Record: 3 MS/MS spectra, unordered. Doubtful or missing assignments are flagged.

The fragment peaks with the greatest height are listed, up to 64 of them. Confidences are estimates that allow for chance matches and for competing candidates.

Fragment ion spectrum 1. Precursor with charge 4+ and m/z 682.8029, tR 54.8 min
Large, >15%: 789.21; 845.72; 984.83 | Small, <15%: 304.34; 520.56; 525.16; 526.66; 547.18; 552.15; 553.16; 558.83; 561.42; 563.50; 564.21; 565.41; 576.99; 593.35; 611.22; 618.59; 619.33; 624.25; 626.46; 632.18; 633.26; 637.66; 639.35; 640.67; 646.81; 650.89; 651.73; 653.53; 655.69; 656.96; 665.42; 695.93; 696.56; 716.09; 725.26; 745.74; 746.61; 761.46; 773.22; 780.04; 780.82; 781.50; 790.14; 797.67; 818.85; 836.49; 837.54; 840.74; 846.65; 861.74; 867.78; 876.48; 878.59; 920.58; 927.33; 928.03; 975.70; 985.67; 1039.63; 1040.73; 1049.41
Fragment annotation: 695.93 (y11++), 745.74 (y12++), 789.21 (y13++), 845.72 (y14++), 927.33 (y15++), 618.59 (y15+++), 984.83 (y16++), 656.96 (y16+++), 1049.41 (y17++), 304.34 (b2+), 561.42 (b4+), 632.18 (b5+), 761.46 (b6+), 876.48 (b7+), 1039.63 (b8+), 861.74 (b21+++), 780.04 (y13-H2O++), 520.56 (b8++ or y13-H2O+++), 633.26 (b5+ M+1), 1040.73 (b8+ M+1)
Peptide: RM[Oxidation]PC[Carbamidomethyl]AEDYLSVVLNQLC[Carbamidomethyl]VLHEK with a calcium ion in place of two protons (+37.947 Da) (unlocalised)
Reliability: highly likely
Observed mass: 2727.182 Da

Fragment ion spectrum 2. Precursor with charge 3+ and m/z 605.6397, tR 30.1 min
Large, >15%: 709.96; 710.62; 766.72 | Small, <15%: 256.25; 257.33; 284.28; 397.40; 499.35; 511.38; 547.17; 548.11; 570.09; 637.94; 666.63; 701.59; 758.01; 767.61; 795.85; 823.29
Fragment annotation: 709.96 (y13++), 766.72 (y14++), 823.29 (y15++), 284.28 (b2+), 397.40 (b3+), 256.25 (a2+)
Peptide: [Carbamidomethyl]-LLIYGNSNRPSGVPDR
Reliability: less likely
Observed mass: 1813.897 Da

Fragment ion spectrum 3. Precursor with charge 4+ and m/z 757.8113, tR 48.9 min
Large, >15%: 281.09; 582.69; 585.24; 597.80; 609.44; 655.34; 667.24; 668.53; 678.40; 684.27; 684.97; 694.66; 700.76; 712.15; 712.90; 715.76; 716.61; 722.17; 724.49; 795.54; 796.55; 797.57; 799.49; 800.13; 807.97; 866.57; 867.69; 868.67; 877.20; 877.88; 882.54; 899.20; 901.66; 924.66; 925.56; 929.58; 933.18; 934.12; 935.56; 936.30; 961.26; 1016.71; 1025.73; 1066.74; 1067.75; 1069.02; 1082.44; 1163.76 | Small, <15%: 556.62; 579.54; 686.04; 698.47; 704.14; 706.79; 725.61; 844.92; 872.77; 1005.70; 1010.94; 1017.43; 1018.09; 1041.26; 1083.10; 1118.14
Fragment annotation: 609.44 (y5+), 724.49 (y6+), 795.54 (y7+), 866.57 (y8+), 1066.74 (y10+), 1163.76 (y11+), 582.69 (y11++), 715.76 (y13++), 799.49 (y15++), 698.47 (b6+), 877.20 (b15++), 1025.73 (b18++), 924.66 (b16-H2O++), 1016.71 (b18-H2O++), 725.61 (y6+ M+1), 796.55 (y7+ M+1), 867.69 (y8+ M+1), 1067.75 (y10+ M+1)
Peptide: SHC[Carbamidomethyl]IAEVENDEM[Oxidation]PADLPSLAADFVESK with a potassium ion in place of a proton (+37.956 Da) (unlocalised)
Reliability: highly likely
Observed mass: 3027.216 Da

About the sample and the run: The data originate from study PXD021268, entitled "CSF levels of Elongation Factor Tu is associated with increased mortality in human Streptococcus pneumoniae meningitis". Sample source (organism): Homo sapiens. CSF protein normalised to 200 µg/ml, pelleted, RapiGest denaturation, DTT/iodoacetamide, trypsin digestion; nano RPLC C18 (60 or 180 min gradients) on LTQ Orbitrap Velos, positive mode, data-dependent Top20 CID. Conditions of this sample: material: cerebrospinal fluid; clinical group: pneumococcal meningitis; time: hospital admission, before antibiotics. Proteolytic enzyme: trypsin. Tandem mass spectra were obtained by CID. Low-resolution MS/MS; allow 0.5 m/z on fragment masses.